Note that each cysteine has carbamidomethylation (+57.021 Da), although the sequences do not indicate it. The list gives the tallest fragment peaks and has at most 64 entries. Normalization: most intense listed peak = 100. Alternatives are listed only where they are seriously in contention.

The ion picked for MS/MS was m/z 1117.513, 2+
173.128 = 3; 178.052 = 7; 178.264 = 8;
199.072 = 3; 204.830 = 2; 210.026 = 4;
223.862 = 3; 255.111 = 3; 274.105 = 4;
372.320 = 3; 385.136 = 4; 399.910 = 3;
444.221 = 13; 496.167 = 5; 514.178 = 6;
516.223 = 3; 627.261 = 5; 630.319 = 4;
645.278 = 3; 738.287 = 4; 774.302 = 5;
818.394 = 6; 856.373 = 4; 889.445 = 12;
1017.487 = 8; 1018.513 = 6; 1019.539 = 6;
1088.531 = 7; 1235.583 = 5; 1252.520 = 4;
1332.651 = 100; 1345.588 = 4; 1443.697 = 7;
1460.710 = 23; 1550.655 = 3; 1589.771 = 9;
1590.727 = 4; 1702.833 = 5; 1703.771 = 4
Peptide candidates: {"EEGSELEQPFAQATSSVGPDR": "confident"}
Chemical formula: C93H144N26O38
Theoretical neutral mass: 2233.0135 Da
Fragment assignments: 274.11 int. EGS | 385.14 b4-H2O | 444.22 y4 | 514.18 b5-H2O | 627.26 b6-H2O | 630.32 y6 | 645.28 b6 | 774.30 b7 | 818.39 y8 | 889.45 y9 | 1017.49 y10 | 1088.53 y11 | 1235.58 y12 | 1332.65 y13 | 1345.59 b12 | 1443.70 y14-NH3 | 1460.71 y14 | 1589.77 y15 | 1702.83 y16

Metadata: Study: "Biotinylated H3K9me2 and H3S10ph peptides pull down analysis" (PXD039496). Taxonomy: Mus musculus. Mouse spermatogonial stem cells were differentiated in vitro for 48 h by co-culture with testicular somatic cells, and lysates were used for pull-down with biotinylated histone H3 peptides. Unmodified H3, H3K9me2 and H3S10ph peptide baits (three replicates each) were compared to identify modification-specific binding proteins. Experimental condition: strain: EGFP-SSC cell line; material: spermatogonial stem cell lysate; treatment: H3K9me2 peptide bait; time: 48 h differentiation co-culture; extract: biotin-streptavidin peptide pull-down, on-bead digest. Digestion enzyme: trypsin. Source instrument: Orbitrap Fusion Lumos. The peak lists were processed by MaxQuant, which moves fragments of known charge to their 1+ m/z.